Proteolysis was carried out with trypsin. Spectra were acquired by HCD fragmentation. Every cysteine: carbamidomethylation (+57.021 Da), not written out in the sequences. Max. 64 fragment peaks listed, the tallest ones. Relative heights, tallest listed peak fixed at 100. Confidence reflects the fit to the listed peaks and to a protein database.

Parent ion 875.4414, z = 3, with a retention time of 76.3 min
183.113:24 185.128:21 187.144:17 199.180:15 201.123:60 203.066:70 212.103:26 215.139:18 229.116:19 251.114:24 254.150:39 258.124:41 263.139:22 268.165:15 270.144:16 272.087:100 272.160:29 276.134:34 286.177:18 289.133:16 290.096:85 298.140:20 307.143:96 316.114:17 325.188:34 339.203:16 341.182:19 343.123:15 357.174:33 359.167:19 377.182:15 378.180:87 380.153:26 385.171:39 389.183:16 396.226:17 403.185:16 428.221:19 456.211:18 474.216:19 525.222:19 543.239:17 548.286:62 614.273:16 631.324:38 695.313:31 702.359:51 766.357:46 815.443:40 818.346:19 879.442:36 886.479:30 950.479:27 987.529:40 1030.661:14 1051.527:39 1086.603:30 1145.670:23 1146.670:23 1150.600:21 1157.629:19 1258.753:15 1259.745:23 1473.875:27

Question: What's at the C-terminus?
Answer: Lysine, symbol K.

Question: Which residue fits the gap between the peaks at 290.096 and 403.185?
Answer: Observed difference: 113.089. Matching residue: leucine or isoleucine (L/I). Residue mass: 113.084.

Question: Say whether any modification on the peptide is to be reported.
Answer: Yes. Reportable: oxidation on M22.

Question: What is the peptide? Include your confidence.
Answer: SDSLASAGATSVVAWAVTALAM[Oxidation]GLACK - 99%

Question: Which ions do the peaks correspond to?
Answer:
183.113 → internal SL-H2O
185.128 → internal LA
201.123 → internal SL
203.066 → b2
254.150 → internal SLA-H2O
258.124 → internal AW
268.165 → internal SVV-H2O
272.087 → b3-H2O
272.160 → internal SLA
286.177 → internal SVV
289.133 → y2-H2O
290.096 → b3
307.143 → y2
378.180 → y3
385.171 → b4-H2O
389.183 → internal LAM[Oxidation]G
403.185 → b4
456.211 → b5-H2O
474.216 → b5
543.239 → b6-H2O
548.286 → y5
614.273 → b7-H2O
631.324 → y6-CH4SO
702.359 → y7-CH4SO
766.357 → y7
815.443 → y8-CH4SO
879.442 → y8
886.479 → y9-CH4SO
950.479 → y9
987.529 → y10-CH4SO
1051.527 → y10
1086.603 → y11-CH4SO
1150.600 → y11
1157.629 → y12-CH4SO

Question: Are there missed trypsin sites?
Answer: It has none.

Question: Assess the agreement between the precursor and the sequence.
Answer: +1.4 ppm, based on a calculated m/z of 875.4401.

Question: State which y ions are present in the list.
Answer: y2, y3, y5, y7, y8, y9, y10 and y11.